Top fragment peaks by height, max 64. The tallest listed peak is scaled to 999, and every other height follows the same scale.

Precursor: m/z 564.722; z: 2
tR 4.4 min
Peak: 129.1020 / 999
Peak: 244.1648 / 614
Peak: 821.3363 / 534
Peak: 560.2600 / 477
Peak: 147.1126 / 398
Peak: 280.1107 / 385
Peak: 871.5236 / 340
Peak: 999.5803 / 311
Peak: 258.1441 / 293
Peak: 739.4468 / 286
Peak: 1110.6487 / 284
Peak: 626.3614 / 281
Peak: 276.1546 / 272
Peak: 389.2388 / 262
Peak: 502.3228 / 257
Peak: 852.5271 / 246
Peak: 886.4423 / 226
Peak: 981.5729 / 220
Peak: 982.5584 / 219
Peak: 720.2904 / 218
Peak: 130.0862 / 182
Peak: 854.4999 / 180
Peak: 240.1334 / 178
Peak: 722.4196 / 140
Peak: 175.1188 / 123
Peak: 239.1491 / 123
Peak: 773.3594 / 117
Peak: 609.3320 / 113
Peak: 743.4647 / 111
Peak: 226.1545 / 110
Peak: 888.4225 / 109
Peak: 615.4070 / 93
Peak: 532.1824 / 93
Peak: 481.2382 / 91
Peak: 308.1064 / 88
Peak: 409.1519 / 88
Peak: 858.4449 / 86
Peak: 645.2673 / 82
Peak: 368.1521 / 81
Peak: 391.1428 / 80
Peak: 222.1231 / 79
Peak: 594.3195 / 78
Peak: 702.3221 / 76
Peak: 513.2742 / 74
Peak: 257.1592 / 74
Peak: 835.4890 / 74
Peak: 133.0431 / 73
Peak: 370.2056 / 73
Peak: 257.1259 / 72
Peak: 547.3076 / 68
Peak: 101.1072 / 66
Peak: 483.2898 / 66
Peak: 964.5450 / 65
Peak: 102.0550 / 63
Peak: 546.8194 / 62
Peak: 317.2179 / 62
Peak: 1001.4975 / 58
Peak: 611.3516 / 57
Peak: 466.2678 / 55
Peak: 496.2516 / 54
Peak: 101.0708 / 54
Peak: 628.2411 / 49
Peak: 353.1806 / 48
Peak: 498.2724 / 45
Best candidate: C[Carbamidomethyl]FTC[Carbamidomethyl]PQC[Carbamidomethyl]R
Estimated confidence: very high, 98%
PTMs: carbamidomethylation on C1, carbamidomethylation on C4 and carbamidomethylation on C7
Elemental formula: C44H69N15O14S3
Matched intensity: 19%
Cleavages seen: 4 of 7
Measured neutral mass: 1127.429 Da
Peaks accounted for:
101.0708  Q immonium
133.0431  a1
175.1188  y1
280.1107  a2
308.1064  b2
391.1428  b3-H2O
409.1519  b3
560.2600  y4
720.2904  y5
821.3363  y6

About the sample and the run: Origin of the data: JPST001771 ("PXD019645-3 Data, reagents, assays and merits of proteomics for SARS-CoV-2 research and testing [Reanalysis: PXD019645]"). Sample details: material: cells. Digestion of the proteins employed trypsin. Which instrument? Orbitrap Fusion Lumos.